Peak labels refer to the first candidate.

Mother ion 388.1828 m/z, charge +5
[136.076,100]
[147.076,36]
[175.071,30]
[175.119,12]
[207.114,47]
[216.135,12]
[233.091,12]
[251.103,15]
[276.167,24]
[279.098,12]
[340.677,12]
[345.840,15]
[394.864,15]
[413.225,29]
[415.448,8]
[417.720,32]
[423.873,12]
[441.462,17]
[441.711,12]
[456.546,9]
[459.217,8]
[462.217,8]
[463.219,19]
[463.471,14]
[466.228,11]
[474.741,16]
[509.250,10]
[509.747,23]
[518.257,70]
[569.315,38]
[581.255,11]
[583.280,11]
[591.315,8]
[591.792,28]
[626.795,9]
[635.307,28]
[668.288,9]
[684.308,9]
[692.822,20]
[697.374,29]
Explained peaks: 175.119 (y1); 276.167 (y2); 413.225 (y3); 207.114 (y3++); 569.315 (y5); 697.374 (y6); 417.720 (y7++); 474.741 (y8++); 518.257 (y9++); 345.840 (y9+++); 591.792 (y10++); 394.864 (y10+++); 635.307 (y11++); 423.873 (y11+++); 692.822 (y12++); 462.217 (y12+++); 175.071 (b2); 668.288 (b6); 340.677 (y6-NH3++); 466.228 (y8-NH3++); 509.250 (y9-H2O++); 509.747 (y9-NH3++); 583.280 (y10-NH3++); 626.795 (y11-NH3++); 684.308 (y12-NH3++); 147.076 (a2); 216.135 (internal SK); 251.103 (internal YD-CO); 279.098 (internal YD); 136.076 (immonium Y)
Assignment: SSSKYDSFSNHQGVHTR, high
Elemental formula: C81H121N27O29
Calculated monoisotopic mass: 1935.8824 Da
Mass error: -2.4 ppm
Matched intensity: 86%
Bonds covered: 12 of 16
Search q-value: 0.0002
From protein: Zinc finger protein 552 (ZNF552, Q9H707)
Species: Homo sapiens
Precursor neutral mass: 1935.878 Da

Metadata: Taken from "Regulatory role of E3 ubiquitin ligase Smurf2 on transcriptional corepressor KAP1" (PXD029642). Species: Homo sapiens. The study asks how the E3 ubiquitin ligase SMURF2 binds, ubiquitinates and regulates the transcriptional corepressor KAP1. FLAG-KAP1 was co-expressed in HEK293T cells with wild-type SMURF2, catalytically inactive SMURF2 (CG) or an empty MYC vector. FLAG-KAP1 complexes were immunoprecipitated and analysed by mass spectrometry to define the KAP1 interactome and its ubiquitination. Conditions of this sample: strain: HEK293T; material: cells; genotype: FLAG-KAP1 overexpression. Enzymatic digestion was performed using trypsin. MS/MS on Q Exactive, fragmentation by HCD.